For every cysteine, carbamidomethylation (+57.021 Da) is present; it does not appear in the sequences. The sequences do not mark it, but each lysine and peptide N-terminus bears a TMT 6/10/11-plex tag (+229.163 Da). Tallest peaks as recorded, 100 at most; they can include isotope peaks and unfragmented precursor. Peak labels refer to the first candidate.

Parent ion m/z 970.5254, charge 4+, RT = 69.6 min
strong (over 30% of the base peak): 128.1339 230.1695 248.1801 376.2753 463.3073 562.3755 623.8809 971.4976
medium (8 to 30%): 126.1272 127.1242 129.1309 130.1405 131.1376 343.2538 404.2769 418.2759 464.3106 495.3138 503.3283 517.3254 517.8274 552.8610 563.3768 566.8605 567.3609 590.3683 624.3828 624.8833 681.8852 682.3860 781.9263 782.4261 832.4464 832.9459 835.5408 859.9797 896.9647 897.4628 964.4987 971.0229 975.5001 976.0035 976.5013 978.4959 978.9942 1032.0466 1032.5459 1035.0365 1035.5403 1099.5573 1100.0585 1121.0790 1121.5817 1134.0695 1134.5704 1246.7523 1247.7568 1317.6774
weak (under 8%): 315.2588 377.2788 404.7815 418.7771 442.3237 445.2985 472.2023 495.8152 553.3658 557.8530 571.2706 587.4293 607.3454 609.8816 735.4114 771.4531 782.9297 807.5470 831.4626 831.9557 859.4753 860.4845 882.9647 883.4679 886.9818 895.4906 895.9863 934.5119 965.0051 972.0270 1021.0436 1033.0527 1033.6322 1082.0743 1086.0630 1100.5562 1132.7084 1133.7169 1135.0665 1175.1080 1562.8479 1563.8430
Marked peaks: y1 +K at 376.2753; y3 +VD at 590.3683; y8 2+ at 681.8852; y10 +AE at 1562.8479; y10 2+ at 781.9263; y11 2+ +V at 831.4626; y12 2+ +Q at 895.4906; y13 2+ +C at 975.5001; y14 2+ +I at 1032.0466; b1 +K at 587.4293; b3 +TF at 835.5408; b3 2+ at 418.2759; b5 +PT at 1033.6322; b5 2+ at 517.3254; b6 +V at 1132.7084; b6 2+ at 566.8605; b7 +N at 1246.7523; b7 2+ at 623.8809; b12 2+ at 859.4753; y12-NH3 2+ at 886.9818; b6-H2O 2+ at 557.8530; a3 at 807.5470; int PSTGE at 472.2023; int PSTGEV at 571.2706; whole tag at 230.1695; tag reporter at 126.1272; tag reporter at 127.1242; tag reporter at 128.1339; tag reporter at 129.1309; tag reporter at 130.1405; tag reporter at 131.1376; y1 M+1 at 377.2788; b3 2+ M+1 at 418.7771; b5 2+ M+1 at 517.8274; b6 2+ M+1 at 567.3609; b7 2+ M+1 at 624.3828; b7 2+ M+2 at 624.8833; y8 2+ M+1 at 682.3860; y10 2+ M+1 at 782.4261; y10 2+ M+2 at 782.9297; y12 2+ M+1 at 895.9863; y13 2+ M+1 at 976.0035; y13 2+ M+2 at 976.5013; y14 2+ M+1 at 1032.5459; y14 2+ M+2 at 1033.0527; b6 M+1 at 1133.7169; b7 M+1 at 1247.7568; y10 M+1 at 1563.8430
Proposed peptide: KTFPTVNPSTGEVICQVAEGNKEDVDK (0.90)
Mods: only the fixed ones
Elemental formula: C158[13C]16H284N38[15N]4O54S
Calculated monoisotopic mass: 3878.0907 Da
Precursor error: -4.7 ppm
Intensity explained: 49%
Source protein: Aldehyde dehydrogenase, mitochondrial (Aldh2, P47738)
Measured neutral mass: 3878.072 Da

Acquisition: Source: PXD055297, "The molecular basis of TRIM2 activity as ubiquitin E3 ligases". Organisms in this study: Homo sapiens and Mus musculus. Recorded for this sample: method: TMT isobaric labelling, high pH reversed-phase fractionation, nanoLC-MS/MS DDA; fraction: fraction 3. The proteins were cleaved with trypsin. Fragmentation type: HCD.